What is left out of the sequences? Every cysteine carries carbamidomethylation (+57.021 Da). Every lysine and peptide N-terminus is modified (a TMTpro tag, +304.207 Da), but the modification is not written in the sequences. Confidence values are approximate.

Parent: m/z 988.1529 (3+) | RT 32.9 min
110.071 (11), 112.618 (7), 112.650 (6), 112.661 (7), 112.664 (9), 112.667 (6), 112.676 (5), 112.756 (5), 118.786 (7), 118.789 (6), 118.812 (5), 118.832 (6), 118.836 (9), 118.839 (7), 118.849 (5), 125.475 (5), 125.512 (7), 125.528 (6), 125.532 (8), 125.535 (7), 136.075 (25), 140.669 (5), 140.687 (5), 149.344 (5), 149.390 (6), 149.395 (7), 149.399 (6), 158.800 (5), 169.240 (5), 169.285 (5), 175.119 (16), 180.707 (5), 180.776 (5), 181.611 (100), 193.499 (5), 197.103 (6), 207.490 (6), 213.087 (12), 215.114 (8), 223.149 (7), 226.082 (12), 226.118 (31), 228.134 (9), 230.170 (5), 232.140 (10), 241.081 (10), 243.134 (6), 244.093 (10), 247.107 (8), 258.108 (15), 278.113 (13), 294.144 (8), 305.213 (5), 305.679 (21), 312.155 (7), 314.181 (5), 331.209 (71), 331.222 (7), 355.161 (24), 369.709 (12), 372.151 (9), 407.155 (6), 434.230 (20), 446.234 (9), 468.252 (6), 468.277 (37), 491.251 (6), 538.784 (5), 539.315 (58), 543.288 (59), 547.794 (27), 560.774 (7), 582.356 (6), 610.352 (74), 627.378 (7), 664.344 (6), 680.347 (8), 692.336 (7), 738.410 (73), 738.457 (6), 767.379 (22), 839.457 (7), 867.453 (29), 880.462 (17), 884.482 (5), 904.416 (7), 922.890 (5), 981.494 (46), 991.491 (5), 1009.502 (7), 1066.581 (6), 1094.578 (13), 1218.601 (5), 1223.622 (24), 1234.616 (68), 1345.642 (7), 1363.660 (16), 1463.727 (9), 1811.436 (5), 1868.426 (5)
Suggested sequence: YAAQENLEYNVEPQEISHPDVGR
Conf.: 99%
Chemical formula: C123[13C]7H197N33[15N]2O44 | Mass error: -2.0 ppm | Intensity explained: 64% | Bond coverage: 19 of 22 | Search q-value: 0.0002 | Protein match: F-box only protein 21 (FBXO21, O94952) | Location: 562-584 | Species: Homo sapiens | Neutral mass: 2961.437 Da | Order taken from the database: Y9-V11, P13-Q14
Peaks accounted for:
- 110.071: imm. H
- 136.075: imm. Y
- 175.119: y1
- 213.087: int. PD
- 215.114: y2-NH3
- 226.082: int. EN-H2O
- 226.118: int. PQ
- 228.134: int. NL
- 232.140: y2
- 243.134: int. LE
- 244.093: int. EN
- 258.108: int. QE
- 278.113: int. YN
- 305.213: tag ion
- 312.155: int. PDV
- 314.181: y3-NH3
- 331.209: y3
- 355.161: int. EPQ
- 372.151: int. QEN
- 407.155: int. EYN
- 446.234: y4
- 468.277: b1
- 539.315: b2
- 543.288: y5
- 560.774: y10-NH3++
- 582.356: a3
- 610.352: b3
- 680.347: y6
- 692.336: int. PQEISH
- 738.410: b4
- 767.379: y7
- 839.457: a5
- 867.453: b5
- 880.462: y8
- 981.494: b6
- 991.491: y17++
- 1009.502: y9
- 1066.581: a7
- 1094.578: b7
- 1223.622: b8
- 1234.616: y11
- 1345.642: y12-H2O
- 1363.660: y12

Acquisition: The sample material stems from Homo sapiens. Sample conditions: material: Merkel cell carcinoma cells. Enzymatic digestion was performed using trypsin. Acquisition: HCD on Orbitrap Eclipse.